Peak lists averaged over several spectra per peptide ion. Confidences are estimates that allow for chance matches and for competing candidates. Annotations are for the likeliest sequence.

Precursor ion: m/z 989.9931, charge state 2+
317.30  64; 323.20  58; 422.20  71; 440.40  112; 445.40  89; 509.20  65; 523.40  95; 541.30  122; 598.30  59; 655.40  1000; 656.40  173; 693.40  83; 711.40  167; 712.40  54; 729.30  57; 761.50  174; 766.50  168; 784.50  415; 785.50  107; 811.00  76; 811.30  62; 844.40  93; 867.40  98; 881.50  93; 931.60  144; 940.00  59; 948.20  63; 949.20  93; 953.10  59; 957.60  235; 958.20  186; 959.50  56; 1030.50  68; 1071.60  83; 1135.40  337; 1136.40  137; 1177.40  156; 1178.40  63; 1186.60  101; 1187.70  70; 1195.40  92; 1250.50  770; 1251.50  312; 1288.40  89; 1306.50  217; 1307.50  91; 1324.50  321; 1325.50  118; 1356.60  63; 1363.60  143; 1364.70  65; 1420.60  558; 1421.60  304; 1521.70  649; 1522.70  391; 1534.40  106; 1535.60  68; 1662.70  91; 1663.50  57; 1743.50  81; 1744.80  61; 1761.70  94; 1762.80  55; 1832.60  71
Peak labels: 317.30 (y3), 445.40 (y4), 655.40 (y6), 784.50 (y7), 931.60 (y8), 1135.40 (y10), 1250.50 (y11), 1363.60 (y12), 1420.60 (y13), 1521.70 (y14), 761.50 (y14 2+), 811.00 (y15 2+), 729.30 (b8), 844.40 (b9), 1195.40 (b12), 1324.50 (b13), 1662.70 (b16), 1761.70 (b17), 598.30 (b7-H2O), 711.40 (b8-H2O), 1030.50 (b11-H2O), 1177.40 (b12-H2O), 1306.50 (b13-H2O), 1744.80 (b17-NH3), 541.30 (y5-NH3 or b6-H2O), 656.40 (y6 13C), 712.40 (b8-H2O 13C), 785.50 (y7 13C), 1136.40 (y10 13C), 1178.40 (b12-H2O 13C), 1251.50 (y11 13C), 1307.50 (b13-H2O 13C), 1325.50 (b13 13C), 1364.70 (y12 13C), 1522.70 (y14 13C), 1663.50 (b16 13C), 1762.80 (b17 13C)
Top hit: EGATVTGLDM[Oxidation]GFEPLQVAK - firm
PTMs: oxidation on M10 | Protein match: Ubiquinone biosynthesis O-methyltransferase (ubiG, P17993) | Residues whose order the peaks leave open: E1-T4, M10-G11, P14-L15, A18-K19

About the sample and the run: Sample origin: Escherichia coli. Tandem mass spectra were obtained by CID. Fragments were measured at unit resolution, so match them within 0.5 m/z.